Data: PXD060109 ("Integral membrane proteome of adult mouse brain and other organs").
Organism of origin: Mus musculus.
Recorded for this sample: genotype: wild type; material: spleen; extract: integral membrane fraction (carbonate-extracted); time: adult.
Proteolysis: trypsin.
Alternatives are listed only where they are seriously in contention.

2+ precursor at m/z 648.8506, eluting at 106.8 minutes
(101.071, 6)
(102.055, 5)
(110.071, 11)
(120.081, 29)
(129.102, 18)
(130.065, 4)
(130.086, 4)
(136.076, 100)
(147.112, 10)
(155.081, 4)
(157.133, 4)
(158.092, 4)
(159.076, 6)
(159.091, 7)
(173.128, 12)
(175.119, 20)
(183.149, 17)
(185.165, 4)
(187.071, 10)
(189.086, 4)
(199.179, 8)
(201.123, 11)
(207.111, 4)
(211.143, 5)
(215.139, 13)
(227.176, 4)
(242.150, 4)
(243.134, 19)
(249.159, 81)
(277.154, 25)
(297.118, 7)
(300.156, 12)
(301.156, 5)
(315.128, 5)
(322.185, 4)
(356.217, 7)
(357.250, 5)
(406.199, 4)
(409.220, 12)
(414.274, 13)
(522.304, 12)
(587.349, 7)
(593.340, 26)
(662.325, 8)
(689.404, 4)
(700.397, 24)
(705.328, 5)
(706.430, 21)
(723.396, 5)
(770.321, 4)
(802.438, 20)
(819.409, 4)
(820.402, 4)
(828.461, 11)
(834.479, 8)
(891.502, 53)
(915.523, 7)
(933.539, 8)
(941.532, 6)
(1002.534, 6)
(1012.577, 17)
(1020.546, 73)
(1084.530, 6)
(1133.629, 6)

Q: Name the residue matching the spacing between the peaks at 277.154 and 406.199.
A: They sit 129.045 apart, and that matches glutamate (E) (residue mass 129.043).

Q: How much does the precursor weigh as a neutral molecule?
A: Result 1295.687 Da; calc: (m/z − 1.00728) × 2.

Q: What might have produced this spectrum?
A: YLEGQLALSFR
Certainty: very strong, 99%

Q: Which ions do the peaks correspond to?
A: 101.071 = immonium Q, 102.055 = immonium E, 120.081 = immonium F, 136.076 = immonium Y, 158.092 = y1-NH3, 159.076 = internal-EG-CO, 173.128 = internal-LS-CO, 175.119 = y1, 187.071 = internal-EG, 201.123 = internal-LS, 215.139 = internal-LE-CO, 242.150 = internal-QL, 243.134 = internal-LE, 249.159 = a2, 277.154 = b2, 297.118 = internal-EGQ-H2O, 300.156 = internal-LEG, 315.128 = internal-EGQ, 322.185 = y2, 406.199 = b3, 409.220 = y3, 522.304 = y4, 593.340 = y5, 689.404 = y6-NH3, 706.430 = y6, 834.479 = y7, 891.502 = y8, 1002.534 = y9-H2O, 1020.546 = y9, 1133.629 = y10

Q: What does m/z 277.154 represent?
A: Peak m/z 277.154 -> b2: the first 2 residues (YL), charge 1+.